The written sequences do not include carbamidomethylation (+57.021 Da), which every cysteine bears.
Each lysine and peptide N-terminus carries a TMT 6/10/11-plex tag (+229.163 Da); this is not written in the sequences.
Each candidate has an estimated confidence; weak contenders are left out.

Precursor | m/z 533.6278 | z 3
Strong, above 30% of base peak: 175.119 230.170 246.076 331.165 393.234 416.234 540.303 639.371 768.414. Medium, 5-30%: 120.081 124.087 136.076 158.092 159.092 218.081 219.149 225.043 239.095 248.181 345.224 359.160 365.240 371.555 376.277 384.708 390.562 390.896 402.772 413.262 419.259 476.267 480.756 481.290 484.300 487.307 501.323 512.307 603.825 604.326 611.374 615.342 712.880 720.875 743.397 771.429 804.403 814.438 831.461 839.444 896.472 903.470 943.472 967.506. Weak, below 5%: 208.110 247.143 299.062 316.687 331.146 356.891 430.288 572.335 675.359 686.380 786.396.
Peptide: YFVEAGAMAVRR
Assignment confidence: 0.99
Mods: only the fixed ones | Molecular formula: C69[13C]4H116N19[15N]O18S | Monoisotopic mass: 1597.8602 Da | Source protein: T-complex protein 1 subunit alpha (TCP1, P17987) | Position in protein: 299-310 | Precursor neutral mass: 1597.862 Da
Peak identities:
120.081 → imm. F
136.076 → imm. Y
158.092 → y1-NH3
175.119 → y1
219.149 → internal-FV-CO
230.170 → cleaved tag
247.143 → internal-FV
316.687 → y5++
331.146 → internal-AGAM
365.240 → a1
393.234 → b1
413.262 → y3-NH3
416.234 → y8++
430.288 → y3
480.756 → y9++
484.300 → y4-NH3
501.323 → y4
512.307 → a2
540.303 → b2
603.825 → y11++
611.374 → a3
615.342 → y5-NH3
639.371 → b3
686.380 → y6-NH3
712.880 → b11++
743.397 → y7-NH3
768.414 → b4
814.438 → y8-NH3
831.461 → y8
839.444 → b5
896.472 → b6
943.472 → y9-NH3
967.506 → b7

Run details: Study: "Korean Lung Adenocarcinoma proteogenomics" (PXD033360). Sampled organism(s): Homo sapiens. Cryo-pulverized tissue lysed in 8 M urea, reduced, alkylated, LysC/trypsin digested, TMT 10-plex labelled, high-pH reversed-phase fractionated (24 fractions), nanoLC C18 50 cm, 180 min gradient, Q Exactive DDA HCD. The sample: material: lung tissue; clinical group: never-smoker lung adenocarcinoma without EGFR or ALK alteration; extract: tryptic peptides, high-pH reversed-phase fraction, global proteome; fraction: 15. Protein digestion was performed with trypsin. Acquired on Q Exactive with HCD.